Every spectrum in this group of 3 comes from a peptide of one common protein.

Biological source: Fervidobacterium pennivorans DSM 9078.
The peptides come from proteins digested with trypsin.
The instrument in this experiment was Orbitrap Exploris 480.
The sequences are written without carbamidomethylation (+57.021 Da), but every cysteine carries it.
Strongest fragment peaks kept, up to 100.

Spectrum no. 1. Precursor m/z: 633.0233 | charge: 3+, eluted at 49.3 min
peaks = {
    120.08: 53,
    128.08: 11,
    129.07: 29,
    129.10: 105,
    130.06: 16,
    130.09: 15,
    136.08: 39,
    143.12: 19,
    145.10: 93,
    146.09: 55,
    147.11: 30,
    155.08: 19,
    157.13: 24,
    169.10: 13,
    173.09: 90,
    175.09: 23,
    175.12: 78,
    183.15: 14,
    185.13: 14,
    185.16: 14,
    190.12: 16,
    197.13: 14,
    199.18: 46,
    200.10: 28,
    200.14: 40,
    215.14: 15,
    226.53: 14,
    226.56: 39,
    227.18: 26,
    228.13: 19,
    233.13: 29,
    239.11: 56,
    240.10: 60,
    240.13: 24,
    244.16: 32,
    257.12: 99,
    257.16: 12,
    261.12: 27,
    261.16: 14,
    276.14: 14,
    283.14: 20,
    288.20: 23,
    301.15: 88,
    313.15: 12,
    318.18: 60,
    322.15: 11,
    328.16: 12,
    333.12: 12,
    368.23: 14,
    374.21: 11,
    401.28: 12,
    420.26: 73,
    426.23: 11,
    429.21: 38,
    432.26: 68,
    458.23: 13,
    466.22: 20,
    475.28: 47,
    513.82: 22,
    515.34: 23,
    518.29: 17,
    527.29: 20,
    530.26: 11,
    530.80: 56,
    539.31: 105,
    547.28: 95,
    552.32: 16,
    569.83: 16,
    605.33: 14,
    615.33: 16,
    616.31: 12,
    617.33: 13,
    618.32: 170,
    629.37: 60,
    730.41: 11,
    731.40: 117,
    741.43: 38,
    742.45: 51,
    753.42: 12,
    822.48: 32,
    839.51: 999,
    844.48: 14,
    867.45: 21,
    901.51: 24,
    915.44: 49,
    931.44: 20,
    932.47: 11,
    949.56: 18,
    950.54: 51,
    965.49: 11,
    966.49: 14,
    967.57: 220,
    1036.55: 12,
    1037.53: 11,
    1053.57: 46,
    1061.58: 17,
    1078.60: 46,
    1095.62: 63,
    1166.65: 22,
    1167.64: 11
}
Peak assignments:
- y1, 175.12
- y4, 432.26
- y5, 547.28
- y6, 618.32
- y7, 731.40
- y8, 844.48
- y9, 901.51
- b2, 227.18
- b3, 374.21
- b7, 741.43
- b11, 1053.57
- b11^2, 527.29
- b12, 1166.65
- y2-NH3, 257.16
- y5-NH3, 530.26
- y6-NH3^2, 301.15
- y13-H2O^2, 605.33
- b11-NH3, 1036.55
- b11-H2O^2, 518.29
- a2, 199.18
- int(PAA), 240.13
- int(KPAA), 368.23
Matches:
1. ILM[+15.9949]KPAAPGTGIIAN[+0.9840]GTVR	confident, 98%

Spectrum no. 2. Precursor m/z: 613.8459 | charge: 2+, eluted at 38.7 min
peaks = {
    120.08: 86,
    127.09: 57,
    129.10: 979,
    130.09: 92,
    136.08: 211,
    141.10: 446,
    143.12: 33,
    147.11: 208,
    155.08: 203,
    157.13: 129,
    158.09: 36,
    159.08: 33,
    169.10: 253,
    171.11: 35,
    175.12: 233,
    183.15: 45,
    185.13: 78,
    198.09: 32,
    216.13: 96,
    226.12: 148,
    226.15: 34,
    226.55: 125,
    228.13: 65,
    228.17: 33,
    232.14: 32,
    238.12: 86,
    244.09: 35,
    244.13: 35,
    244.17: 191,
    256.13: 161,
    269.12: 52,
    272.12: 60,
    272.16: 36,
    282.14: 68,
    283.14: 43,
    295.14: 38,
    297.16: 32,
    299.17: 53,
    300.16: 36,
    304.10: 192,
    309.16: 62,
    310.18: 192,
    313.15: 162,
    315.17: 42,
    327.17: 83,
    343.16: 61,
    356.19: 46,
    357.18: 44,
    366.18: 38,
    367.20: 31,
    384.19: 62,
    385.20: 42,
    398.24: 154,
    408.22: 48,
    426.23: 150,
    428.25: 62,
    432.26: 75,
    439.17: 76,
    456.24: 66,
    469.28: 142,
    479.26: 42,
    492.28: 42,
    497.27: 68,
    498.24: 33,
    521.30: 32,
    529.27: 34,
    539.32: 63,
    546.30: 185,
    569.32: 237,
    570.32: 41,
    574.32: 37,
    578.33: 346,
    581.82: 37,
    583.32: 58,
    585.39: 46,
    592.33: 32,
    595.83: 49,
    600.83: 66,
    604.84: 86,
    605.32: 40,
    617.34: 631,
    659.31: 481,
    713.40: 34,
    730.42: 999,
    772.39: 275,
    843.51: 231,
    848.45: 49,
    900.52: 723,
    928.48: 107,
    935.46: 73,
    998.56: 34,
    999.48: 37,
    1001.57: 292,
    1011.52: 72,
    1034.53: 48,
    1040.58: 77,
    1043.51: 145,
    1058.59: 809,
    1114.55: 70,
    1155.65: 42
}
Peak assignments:
- y1, 175.12
- y4, 432.26
- y5, 546.30
- y6, 617.34
- y7, 730.42
- y8, 843.51
- y9, 900.52
- y10, 1001.57
- y11, 1058.59
- y12, 1155.65
- y12^2, 578.33
- b2, 169.10
- b3, 226.12
- b4, 327.17
- b5, 384.19
- b6, 497.27
- y1-NH3, 158.09
- y5-NH3, 529.27
- y7-NH3, 713.40
- y10-H2O^2, 492.28
- y11-H2O, 1040.58
- y12-H2O^2, 569.32
- b4-H2O, 309.16
- b5-H2O, 366.18
- b6-H2O, 479.26
- a2, 141.10
- a4, 299.17
- a5, 356.19
- a6, 469.28
- p-H2O^2, 604.84
- int(PG-CO), 127.09
- int(GI-CO), 143.12
- int(PG), 155.08
- int(IA-CO), 157.13
- int(GT), 159.08
- int(GI), 171.11
- int(IA), 185.13
- int(PGT-H2O), 238.12
- int(PGT), 256.13
- int(TGI), 272.16
- int(PGTG), 313.15
- int(PGTGI), 426.23
- int(PGTGII), 539.32
Matches:
1. APGTGIIANGTVR	confident, 99%

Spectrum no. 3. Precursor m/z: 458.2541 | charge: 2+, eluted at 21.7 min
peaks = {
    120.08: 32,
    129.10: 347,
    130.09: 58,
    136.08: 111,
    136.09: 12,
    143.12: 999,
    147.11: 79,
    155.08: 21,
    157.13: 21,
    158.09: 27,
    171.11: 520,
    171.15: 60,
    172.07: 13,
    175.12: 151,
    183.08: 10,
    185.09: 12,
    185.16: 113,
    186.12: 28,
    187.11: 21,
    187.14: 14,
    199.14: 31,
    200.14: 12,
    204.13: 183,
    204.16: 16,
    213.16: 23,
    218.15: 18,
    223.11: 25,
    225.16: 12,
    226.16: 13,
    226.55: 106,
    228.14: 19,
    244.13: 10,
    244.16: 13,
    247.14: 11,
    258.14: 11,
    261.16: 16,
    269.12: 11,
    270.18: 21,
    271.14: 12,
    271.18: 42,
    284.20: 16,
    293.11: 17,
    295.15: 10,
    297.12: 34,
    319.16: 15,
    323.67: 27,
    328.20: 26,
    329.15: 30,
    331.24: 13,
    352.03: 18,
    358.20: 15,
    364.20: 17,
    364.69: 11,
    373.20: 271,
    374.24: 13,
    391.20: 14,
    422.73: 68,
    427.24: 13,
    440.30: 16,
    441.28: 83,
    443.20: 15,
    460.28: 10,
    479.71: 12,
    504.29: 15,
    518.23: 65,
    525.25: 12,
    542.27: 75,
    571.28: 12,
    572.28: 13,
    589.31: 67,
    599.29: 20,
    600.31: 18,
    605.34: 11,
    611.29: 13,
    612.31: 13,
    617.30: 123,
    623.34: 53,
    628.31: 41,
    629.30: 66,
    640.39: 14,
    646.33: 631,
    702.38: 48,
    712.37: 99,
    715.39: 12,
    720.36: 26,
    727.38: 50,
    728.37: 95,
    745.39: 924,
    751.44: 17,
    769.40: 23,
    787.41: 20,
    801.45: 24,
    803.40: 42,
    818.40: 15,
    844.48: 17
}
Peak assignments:
- y1, 147.11
- y2, 204.13
- y3, 319.16
- y5, 589.31
- y6, 646.33
- y6^2, 323.67
- y7, 745.39
- y7^2, 373.20
- y8^2, 422.73
- b2, 171.11
- b3, 270.18
- b7, 712.37
- b8, 769.40
- y1-H2O, 129.10
- y1-NH3, 130.09
- y2-H2O, 186.12
- y2-NH3, 187.11
- y5-NH3, 572.28
- y6-H2O, 628.31
- y6-NH3, 629.30
- y7-H2O, 727.38
- y7-NH3, 728.37
- y7-H2O^2, 364.20
- y7-NH3^2, 364.69
- a2, 143.12
- int(VV-CO), 171.15
- int(GN), 172.07
- int(VV), 199.14
- int(VGNR), 427.24
- int(GNRD), 443.20
Matches:
1. AVVGNRDGK	confident, 99%

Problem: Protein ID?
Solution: Small ribosomal subunit protein uS5 (rpsE, H9UD80).

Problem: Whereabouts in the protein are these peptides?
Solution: AVVGNRDGK (41-49), ILMKPAAPGTGIIANGTVR (98-116), APGTGIIANGTVR (104-116).

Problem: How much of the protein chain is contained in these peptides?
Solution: covered=28; length=176 residues; coverage=16%